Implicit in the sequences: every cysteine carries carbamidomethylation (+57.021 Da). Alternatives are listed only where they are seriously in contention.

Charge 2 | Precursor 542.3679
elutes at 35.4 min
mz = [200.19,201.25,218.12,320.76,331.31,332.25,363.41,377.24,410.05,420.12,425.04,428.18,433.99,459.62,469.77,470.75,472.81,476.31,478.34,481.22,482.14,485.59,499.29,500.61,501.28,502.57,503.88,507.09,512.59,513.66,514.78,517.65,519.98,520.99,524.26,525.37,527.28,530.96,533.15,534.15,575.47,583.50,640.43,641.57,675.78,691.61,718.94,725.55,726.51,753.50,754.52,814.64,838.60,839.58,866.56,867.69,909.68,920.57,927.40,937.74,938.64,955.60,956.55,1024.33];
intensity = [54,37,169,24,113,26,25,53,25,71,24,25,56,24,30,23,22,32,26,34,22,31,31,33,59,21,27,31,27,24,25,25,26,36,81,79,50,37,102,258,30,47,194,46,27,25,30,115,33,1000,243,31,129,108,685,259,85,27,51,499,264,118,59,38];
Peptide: RISLLGIIAK (0.99)
PTMs: none; Chemical formula: C50H94N14O12; Precursor error: +3.4 ppm; Matched intensity: 72%; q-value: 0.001; Source protein: Uncharacterized protein (Tb06.30P15.360, Q586H9); Observed mass: 1082.721 Da; Stretches of unproven order: R1-L5
Assigned peaks: b(7) = 753.50, b(8) = 866.56, b(9) = 937.74, b(9) iso1 = 938.64, b(8) iso1 = 867.69, parent-NH3++ = 534.15, b(7) iso1 = 754.52, b(6) = 640.43, y(2) = 218.12, a(8) = 838.60, a(7) = 725.55, y(3) = 331.31, parent-H2O++ = 533.15, y(9)-H2O or a(9) = 909.68, y(5) = 501.28, y(2)-H2O = 200.19, b(5) = 583.50, b(6) iso1 = 641.57, b(9)-NH3 = 920.57

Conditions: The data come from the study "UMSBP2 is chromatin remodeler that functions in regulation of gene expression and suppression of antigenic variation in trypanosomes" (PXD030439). Taxon: Trypanosoma brucei. Digested with trypsin. Note that the data were acquired on LTQ Orbitrap with CID fragmentation. Fragment tolerance: 0.5 m/z.